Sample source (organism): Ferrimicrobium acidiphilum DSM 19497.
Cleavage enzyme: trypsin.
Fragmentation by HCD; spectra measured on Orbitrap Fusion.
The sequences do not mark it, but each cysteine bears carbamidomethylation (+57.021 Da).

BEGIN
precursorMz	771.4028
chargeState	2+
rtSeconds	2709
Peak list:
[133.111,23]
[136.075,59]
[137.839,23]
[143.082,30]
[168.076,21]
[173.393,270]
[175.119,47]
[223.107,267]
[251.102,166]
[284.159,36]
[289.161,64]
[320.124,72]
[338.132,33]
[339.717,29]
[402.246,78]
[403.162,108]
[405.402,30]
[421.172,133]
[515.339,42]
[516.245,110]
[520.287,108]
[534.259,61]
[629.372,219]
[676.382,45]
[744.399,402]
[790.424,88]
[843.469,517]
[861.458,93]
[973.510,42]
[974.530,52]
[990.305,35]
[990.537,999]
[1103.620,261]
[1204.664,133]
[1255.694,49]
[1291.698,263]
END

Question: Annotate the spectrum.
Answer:
- Imm-Y, 136.08
- y1, 175.12
- a2, 223.11
- b2, 251.10
- y2, 289.16
- b3-H2O, 320.12
- b3, 338.13
- y3, 402.25
- b4-H2O, 421.17
- b5-H2O, 534.26
- y5, 629.37
- y6, 744.40
- y7, 843.47
- y8-NH3, 973.51
- y8, 990.54
- y9, 1103.62
- y10, 1204.66
- y11, 1291.70

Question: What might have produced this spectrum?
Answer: SYSTLFVDNILNR
Probability: 99%

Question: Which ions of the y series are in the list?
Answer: y1, y2, y3, y5, y6, y7, y8, y9, y10 and y11.

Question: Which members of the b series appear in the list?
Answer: b2 and b3.